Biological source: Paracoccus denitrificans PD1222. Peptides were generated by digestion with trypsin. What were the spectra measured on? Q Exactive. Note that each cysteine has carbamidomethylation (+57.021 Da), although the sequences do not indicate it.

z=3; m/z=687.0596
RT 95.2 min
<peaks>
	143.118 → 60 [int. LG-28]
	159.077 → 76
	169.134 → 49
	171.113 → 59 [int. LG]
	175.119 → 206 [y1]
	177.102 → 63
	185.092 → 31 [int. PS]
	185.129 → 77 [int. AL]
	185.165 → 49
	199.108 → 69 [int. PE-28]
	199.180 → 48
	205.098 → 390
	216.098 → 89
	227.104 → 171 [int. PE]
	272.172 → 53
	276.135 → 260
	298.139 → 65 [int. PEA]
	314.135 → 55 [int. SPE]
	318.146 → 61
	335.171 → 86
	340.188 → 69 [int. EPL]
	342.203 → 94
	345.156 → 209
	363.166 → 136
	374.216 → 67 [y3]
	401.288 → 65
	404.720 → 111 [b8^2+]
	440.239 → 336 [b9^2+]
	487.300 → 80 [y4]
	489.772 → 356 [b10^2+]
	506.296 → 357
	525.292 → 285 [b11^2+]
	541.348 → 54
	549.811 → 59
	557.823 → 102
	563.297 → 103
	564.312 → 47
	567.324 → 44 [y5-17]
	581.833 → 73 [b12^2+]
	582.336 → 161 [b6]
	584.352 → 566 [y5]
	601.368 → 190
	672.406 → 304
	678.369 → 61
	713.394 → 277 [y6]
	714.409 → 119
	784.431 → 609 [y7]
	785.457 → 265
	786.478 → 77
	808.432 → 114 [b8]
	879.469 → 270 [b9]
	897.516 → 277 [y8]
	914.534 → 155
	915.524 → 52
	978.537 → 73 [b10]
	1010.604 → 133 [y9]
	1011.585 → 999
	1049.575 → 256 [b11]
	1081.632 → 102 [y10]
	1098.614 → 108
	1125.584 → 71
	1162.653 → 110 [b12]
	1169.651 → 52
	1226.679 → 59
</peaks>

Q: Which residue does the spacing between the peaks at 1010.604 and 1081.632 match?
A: The residue mass of alanine (A) is 71.037, which matches the gap of 71.028.

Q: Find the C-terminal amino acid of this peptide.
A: Residue: arginine (R).

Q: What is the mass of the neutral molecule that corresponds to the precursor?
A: Neutral mass: 2058.157 Da; formula: (m/z − 1.00728) × 3.

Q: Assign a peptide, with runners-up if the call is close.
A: {"RLGAPSPEAVALLAEPLAQR": "very strong"}
Probable second peptide in the scan: FGASPELAAELLR (2+, m/z 687.37): b2 = 205.098, b3 = 276.135, b4 = 363.166, y3 = 401.288, y5 = 601.368, y6 = 672.406, y8 = 914.534, y9 = 1011.585, y10 = 1098.614, y11 = 1169.651, y12 = 1226.679